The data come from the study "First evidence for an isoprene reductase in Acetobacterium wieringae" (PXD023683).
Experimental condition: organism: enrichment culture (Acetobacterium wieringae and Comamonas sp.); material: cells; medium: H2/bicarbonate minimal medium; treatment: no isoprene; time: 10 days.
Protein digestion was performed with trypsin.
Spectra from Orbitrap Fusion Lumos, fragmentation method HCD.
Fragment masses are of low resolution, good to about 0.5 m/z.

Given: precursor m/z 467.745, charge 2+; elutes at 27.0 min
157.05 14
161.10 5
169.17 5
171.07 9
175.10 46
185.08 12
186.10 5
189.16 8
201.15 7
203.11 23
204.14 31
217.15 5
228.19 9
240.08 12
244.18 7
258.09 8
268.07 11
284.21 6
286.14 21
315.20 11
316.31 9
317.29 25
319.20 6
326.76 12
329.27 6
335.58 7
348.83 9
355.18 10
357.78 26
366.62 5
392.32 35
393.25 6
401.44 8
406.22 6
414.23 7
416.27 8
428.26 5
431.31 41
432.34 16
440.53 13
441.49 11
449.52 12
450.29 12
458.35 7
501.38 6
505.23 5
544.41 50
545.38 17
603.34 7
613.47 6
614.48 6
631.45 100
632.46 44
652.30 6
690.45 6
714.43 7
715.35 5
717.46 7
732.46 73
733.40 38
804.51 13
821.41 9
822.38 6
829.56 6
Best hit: DSTSLNLGK [0.99]
Molecular formula: C38H67N11O16 | Share of listed intensity explained: 57% | Bonds covered: 6 of 8 | Observed mass: 933.475 Da | Order not fixed by the main ion series: D1-S2, G8-K9
Assignments:
* 175.10 = a2
* 185.08 = b2-H2O
* 203.11 = b2
* 204.14 = y2
* 286.14 = b3-H2O
* 317.29 = y3
* 414.23 = y4-NH3
* 431.31 = y4
* 432.34 = y4 isotope
* 544.41 = y5
* 545.38 = y5 isotope
* 613.47 = y6-H2O
* 631.45 = y6
* 632.46 = y6 isotope
* 732.46 = y7
* 733.40 = y7 isotope